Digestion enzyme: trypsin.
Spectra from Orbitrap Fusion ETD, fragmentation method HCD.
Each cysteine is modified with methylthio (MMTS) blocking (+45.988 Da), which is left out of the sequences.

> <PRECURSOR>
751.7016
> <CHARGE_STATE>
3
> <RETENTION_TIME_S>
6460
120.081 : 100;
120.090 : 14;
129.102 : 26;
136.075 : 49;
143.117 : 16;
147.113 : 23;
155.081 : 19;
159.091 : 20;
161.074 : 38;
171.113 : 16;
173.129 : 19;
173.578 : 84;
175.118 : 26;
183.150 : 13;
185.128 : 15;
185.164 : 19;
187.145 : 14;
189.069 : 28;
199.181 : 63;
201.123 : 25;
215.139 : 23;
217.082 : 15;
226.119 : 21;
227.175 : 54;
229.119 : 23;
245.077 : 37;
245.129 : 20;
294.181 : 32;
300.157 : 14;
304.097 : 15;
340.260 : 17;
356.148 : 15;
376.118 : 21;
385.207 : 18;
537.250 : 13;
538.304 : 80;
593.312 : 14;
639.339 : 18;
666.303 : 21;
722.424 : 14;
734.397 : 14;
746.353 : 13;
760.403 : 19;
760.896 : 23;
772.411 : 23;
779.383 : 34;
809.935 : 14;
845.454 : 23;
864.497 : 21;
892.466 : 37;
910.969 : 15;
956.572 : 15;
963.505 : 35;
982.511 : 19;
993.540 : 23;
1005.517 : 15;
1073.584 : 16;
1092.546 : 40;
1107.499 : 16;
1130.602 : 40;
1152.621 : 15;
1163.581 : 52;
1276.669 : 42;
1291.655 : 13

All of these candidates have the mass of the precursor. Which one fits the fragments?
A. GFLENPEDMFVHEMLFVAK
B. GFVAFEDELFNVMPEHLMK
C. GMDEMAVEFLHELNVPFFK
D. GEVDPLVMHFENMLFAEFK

Option C. Ion types: b and y; matched: 2 for A, 1 for B, 12 for C and 2 for D.

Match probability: 90%
Annotation:
120.081 imm(F)
129.102 y1-H2O
147.113 y1
161.074 a2
189.069 b2
294.181 y2
300.157 int AVE
304.097 b3
376.118 int MDE
538.304 y4
760.403 y12(2+)
809.935 y13(2+)
845.454 y14(2+)
864.497 y7
910.969 y15(2+)
993.540 y8
1130.602 y9